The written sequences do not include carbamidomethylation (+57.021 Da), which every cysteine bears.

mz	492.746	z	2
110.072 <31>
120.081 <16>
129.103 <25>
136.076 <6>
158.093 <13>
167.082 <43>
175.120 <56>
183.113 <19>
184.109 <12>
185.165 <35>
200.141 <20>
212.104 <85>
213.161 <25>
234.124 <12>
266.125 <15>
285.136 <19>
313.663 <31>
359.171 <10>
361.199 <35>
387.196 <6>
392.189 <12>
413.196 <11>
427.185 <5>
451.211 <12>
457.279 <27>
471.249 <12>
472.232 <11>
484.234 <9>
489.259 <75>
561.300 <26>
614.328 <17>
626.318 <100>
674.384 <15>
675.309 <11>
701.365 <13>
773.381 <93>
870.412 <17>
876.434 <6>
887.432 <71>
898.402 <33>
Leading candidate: PNFHQWR [0.99]
Modifications: none; Formula: C46H61N15O10; Intensity explained: 67%; Bonds covered: 6 of 6; Organism: Homo sapiens; Neutral mass: 983.477 Da; Order not fixed by the main ion series: none
Peaks accounted for: 626.318: y4+, 773.381: y5+, 212.104: b2+, 489.259: y3+, 887.432: y6+, 175.120: y1+, 361.199: y2+, 313.663: y4++, 110.072: H immonium, 285.136: internal FH, 870.412: y6-NH3+, 120.081: F immonium, 266.125: internal HQ, 158.093: y1-NH3+, 184.109: a2+, 471.249: y3-H2O+, 413.196: internal FHQ, 472.232: y3-NH3+, 359.171: b3+, 484.234: precursor-NH3++, 387.196: y5++

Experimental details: Source organism: Homo sapiens. How were the ions fragmented? By HCD.